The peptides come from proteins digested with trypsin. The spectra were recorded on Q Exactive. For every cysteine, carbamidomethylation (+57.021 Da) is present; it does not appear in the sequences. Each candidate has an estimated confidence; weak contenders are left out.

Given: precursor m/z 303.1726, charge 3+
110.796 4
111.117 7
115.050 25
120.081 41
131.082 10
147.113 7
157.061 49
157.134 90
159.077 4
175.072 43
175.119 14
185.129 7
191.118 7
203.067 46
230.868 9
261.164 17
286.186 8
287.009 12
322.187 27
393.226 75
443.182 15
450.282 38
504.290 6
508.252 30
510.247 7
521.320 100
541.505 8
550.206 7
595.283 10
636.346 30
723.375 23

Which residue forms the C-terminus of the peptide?
Residue: lysine (K).

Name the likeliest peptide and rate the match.
AISDAFRK
Match confidence: 99%

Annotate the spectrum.
147.113 y1, 450.282 y3, 521.320 y4, 261.164 y4²⁺, 636.346 y5, 723.375 y6, 185.129 b2, 286.186 y2-NH3, 504.290 y4-NH3, 157.134 a2, 175.072 int(SD-CO), 203.067 int(SD), 120.081 immonium F

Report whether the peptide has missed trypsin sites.
1 missed, following R7.

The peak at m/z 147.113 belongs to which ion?
The peak at m/z 147.113 is assigned to y1, which represents the last residue (K), charge 1+.

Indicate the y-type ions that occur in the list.
y1, y3, y4, y5 and y6.